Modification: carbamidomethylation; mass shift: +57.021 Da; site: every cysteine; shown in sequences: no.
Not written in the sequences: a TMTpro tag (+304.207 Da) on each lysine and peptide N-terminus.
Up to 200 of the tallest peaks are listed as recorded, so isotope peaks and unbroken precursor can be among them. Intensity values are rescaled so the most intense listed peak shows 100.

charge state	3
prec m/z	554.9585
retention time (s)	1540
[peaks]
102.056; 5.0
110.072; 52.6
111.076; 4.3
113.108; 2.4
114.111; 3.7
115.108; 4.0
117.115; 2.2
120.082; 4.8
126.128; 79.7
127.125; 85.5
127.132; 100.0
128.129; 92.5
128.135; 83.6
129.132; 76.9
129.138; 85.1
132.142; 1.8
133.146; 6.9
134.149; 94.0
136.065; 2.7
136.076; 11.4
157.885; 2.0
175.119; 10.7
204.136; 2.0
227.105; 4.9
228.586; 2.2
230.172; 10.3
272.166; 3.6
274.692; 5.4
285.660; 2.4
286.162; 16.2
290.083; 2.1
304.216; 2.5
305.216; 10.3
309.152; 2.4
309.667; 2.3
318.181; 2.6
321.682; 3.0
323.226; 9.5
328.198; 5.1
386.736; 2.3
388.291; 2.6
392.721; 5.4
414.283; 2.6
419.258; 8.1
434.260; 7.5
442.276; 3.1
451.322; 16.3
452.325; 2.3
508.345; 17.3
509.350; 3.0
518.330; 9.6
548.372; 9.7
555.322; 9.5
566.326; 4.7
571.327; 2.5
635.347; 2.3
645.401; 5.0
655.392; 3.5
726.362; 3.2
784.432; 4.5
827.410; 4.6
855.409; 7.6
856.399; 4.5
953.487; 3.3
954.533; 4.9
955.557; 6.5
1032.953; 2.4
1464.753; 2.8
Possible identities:
  NFCEYHGK: firm, 99%
Modified residues: only the fixed ones; Backbone bonds with an ion: 7 of 7; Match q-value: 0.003; Source protein: von Willebrand factor C domain-containing protein 2-like (Vwc2l, Q505H4); Location: 114-121; Precursor neutral mass: 1661.854 Da
Assignments: 451.322 y1+, 508.345 y2+, 645.401 y3+, 419.258 b1+, 566.326 b2+, 726.362 b3+, 855.409 b4+, 827.410 a4+, 102.056 imm E, 110.072 imm H, 120.082 imm F, 136.076 imm Y, 305.216 tag ion, 126.128 reporter ion, 127.125 reporter ion, 127.132 reporter ion, 128.129 reporter ion, 128.135 reporter ion, 129.132 reporter ion, 129.138 reporter ion, 132.142 reporter ion, 133.146 reporter ion, 134.149 reporter ion, 111.076 imm H M+1, 452.325 y1+ M+1, 509.350 y2+ M+1

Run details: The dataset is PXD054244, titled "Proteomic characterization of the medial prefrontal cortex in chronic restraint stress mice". The biological material was derived from Mus musculus. The digesting enzyme was trypsin. Data were collected on Orbitrap Fusion Lumos.